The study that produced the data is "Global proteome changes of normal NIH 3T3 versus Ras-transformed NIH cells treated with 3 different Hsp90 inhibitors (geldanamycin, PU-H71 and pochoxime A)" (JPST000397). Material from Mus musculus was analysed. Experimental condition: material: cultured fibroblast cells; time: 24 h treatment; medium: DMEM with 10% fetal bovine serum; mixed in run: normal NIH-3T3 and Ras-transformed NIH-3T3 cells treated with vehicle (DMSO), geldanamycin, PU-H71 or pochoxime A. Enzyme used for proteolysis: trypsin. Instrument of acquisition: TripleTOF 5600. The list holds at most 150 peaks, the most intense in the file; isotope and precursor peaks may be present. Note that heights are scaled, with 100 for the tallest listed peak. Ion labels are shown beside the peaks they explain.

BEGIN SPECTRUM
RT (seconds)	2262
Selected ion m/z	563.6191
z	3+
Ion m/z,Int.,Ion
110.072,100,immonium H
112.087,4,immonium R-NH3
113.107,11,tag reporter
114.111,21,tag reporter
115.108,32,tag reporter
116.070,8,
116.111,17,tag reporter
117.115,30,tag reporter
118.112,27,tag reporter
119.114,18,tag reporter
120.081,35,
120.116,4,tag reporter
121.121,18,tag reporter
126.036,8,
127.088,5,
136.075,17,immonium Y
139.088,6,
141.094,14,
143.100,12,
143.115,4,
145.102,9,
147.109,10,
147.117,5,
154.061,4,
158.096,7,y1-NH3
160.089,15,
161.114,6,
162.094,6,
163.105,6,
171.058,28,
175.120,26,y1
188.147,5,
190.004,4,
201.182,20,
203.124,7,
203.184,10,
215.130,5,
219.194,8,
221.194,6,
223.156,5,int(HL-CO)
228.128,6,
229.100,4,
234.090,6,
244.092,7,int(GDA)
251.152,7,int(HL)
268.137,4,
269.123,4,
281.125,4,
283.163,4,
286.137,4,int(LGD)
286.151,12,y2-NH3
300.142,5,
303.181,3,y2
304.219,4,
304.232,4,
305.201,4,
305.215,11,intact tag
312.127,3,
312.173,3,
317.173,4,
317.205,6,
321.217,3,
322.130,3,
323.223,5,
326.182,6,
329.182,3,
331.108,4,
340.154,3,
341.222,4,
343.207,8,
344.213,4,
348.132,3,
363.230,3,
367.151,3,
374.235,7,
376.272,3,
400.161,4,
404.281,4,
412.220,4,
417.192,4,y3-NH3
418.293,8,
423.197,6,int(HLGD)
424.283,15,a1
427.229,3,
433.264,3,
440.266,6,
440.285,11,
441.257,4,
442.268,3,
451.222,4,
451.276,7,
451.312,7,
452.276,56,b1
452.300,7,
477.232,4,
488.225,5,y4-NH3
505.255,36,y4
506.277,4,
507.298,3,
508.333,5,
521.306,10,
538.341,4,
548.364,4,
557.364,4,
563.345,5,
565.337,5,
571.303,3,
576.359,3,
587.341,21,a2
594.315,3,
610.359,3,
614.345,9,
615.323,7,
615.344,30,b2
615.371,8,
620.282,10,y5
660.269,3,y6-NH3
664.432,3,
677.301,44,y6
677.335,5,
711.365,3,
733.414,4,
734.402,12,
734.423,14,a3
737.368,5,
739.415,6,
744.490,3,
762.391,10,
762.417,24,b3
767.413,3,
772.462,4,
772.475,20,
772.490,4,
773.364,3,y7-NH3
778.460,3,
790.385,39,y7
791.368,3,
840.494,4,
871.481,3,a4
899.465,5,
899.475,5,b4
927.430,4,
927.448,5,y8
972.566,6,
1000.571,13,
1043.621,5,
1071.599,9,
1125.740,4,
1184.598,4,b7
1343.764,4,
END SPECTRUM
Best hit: [+304.2054]-FYFHLGDAMQR - 99%
Backbone bonds with an ion: 9 of 10 | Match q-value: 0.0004 | Protein: Aspartyl/asparaginyl beta-hydroxylase (Asph, Q8BSY0) | Location: 510-520 | Stretches of unproven order: A8-M9